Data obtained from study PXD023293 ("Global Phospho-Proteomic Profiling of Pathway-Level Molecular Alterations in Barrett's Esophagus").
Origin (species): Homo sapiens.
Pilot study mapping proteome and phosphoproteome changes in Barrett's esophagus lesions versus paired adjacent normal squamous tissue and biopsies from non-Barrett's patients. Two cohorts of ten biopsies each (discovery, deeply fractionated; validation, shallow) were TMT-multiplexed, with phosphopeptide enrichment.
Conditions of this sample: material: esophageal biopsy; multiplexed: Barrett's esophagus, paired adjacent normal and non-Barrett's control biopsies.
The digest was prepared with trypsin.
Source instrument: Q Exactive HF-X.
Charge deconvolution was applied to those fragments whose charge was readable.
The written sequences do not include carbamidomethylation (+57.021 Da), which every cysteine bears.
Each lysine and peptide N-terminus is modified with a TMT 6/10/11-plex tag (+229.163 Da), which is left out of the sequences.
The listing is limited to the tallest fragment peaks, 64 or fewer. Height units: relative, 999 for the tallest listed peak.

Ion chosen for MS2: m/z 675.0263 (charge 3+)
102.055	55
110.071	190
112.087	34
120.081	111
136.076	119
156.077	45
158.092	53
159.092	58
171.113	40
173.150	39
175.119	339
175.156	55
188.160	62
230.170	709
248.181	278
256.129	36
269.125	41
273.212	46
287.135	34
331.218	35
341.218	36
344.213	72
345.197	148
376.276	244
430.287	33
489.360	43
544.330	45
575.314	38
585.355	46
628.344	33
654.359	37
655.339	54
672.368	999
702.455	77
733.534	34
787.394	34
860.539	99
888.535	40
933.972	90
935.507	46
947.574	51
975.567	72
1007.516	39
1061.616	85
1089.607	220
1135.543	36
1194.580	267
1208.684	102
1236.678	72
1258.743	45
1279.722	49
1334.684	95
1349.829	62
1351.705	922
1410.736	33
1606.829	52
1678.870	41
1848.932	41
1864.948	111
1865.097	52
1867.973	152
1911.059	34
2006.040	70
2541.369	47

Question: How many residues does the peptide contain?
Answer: Residue count: 13.

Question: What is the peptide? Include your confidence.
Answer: DKWSNFDPTGLER
Assignment confidence: 0.99

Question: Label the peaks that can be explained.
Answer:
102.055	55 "immonium E"
110.071	190 "none"
112.087	34 "immonium R-17"
120.081	111 "immonium F"
136.076	119 "none"
156.077	45 "none"
158.092	53 "y1-17"
159.092	58 "immonium W"
171.113	40 "int. GL"
173.150	39 "none"
175.119	339 "y1"
175.156	55 "none"
188.160	62 "none"
230.170	709 "whole tag"
248.181	278 "none"
256.129	36 "int. PTG"
269.125	41 "none"
273.212	46 "none"
287.135	34 "y2-17"
331.218	35 "none"
341.218	36 "none"
344.213	72 "none"
345.197	148 "b1"
376.276	244 "none"
430.287	33 "none"
489.360	43 "none"
544.330	45 "none"
575.314	38 "y5"
585.355	46 "none"
628.344	33 "none"
654.359	37 "y6-18"
655.339	54 "y6-17"
672.368	999 "y6"
702.455	77 "b2"
733.534	34 "none"
787.394	34 "y7"
860.539	99 "a3"
888.535	40 "b3"
933.972	90 "none"
935.507	46 "none"
947.574	51 "a4"
975.567	72 "b4"
1007.516	39 "none"
1061.616	85 "a5"
1089.607	220 "b5"
1135.543	36 "y10"
1194.580	267 "none"
1208.684	102 "a6"
1236.678	72 "b6"
1258.743	45 "none"
1279.722	49 "none"
1334.684	95 "b7-17"
1349.829	62 "none"
1351.705	922 "b7"
1410.736	33 "none"
1606.829	52 "b10"
1678.870	41 "y12"
1848.932	41 "none"
1864.948	111 "none"
1865.097	52 "none"
1867.973	152 "none"
1911.059	34 "none"
2006.040	70 "none"
2541.369	47 "none"